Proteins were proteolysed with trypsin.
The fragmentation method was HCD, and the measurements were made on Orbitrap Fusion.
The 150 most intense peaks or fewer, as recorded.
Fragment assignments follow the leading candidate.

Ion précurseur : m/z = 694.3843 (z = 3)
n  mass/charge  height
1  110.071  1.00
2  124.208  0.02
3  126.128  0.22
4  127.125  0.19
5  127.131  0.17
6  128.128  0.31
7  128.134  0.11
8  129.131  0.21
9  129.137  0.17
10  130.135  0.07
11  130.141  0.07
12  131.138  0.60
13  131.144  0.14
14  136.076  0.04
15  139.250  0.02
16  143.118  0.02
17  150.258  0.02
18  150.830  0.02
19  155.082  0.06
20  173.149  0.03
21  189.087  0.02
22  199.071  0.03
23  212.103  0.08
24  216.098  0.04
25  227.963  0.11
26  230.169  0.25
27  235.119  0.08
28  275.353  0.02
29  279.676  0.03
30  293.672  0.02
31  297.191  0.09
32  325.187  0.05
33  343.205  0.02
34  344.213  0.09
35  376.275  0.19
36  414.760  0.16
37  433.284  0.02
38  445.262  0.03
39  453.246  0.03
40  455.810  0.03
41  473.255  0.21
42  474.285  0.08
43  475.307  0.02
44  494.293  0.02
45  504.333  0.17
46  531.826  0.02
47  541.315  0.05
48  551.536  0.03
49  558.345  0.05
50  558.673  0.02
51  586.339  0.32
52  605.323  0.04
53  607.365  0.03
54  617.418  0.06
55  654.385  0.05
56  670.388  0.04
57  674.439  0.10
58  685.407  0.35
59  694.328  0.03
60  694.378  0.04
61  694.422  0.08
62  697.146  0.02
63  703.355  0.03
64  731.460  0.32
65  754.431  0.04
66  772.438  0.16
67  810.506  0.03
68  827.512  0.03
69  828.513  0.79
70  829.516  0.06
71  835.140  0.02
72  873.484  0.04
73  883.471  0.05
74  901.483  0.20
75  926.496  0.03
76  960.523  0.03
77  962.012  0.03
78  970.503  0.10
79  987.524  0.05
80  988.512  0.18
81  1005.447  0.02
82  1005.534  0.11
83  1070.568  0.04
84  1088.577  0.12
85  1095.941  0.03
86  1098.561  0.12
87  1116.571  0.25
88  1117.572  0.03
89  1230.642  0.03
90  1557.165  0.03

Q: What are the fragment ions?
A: [(110.07, "Imm-H"), (126.13, "tag reporter"), (127.13, "tag reporter"), (127.13, "tag reporter"), (128.13, "tag reporter"), (128.13, "tag reporter"), (129.13, "tag reporter"), (129.14, "tag reporter"), (130.14, "tag reporter"), (130.14, "tag reporter"), (131.14, "tag reporter"), (131.14, "tag reporter"), (155.08, "int PG"), (212.10, "int PGG"), (216.10, "int SQ"), (230.17, "whole tag"), (235.12, "int HP"), (325.19, "int PGGL"), (344.21, "b1"), (376.28, "y1"), (414.76, "y6^2"), (445.26, "a2"), (453.25, "int PGGLQ"), (473.26, "b2"), (504.33, "y2"), (558.35, "a3"), (586.34, "b3"), (617.42, "y3"), (674.44, "y4"), (685.41, "b4"), (731.46, "y5"), (754.43, "b5-H2O"), (772.44, "b5"), (828.51, "y6"), (829.52, "y6 iso1"), (873.48, "a6"), (883.47, "b6-H2O"), (901.48, "b6"), (960.52, "a7"), (970.50, "b7-H2O"), (988.51, "b7"), (1088.58, "a8"), (1098.56, "b8-H2O"), (1116.57, "b8"), (1117.57, "b8 iso1")]

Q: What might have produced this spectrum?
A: (tmt)-NEIVSESQHPGGLQK(tmt) (prob. 99%)

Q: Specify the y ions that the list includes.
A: y1, y2, y3, y4, y5 and y6.

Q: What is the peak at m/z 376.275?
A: The identity of the m/z 376.275 peak is y1: the last residue (K), charge 1+.

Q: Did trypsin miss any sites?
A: It has none.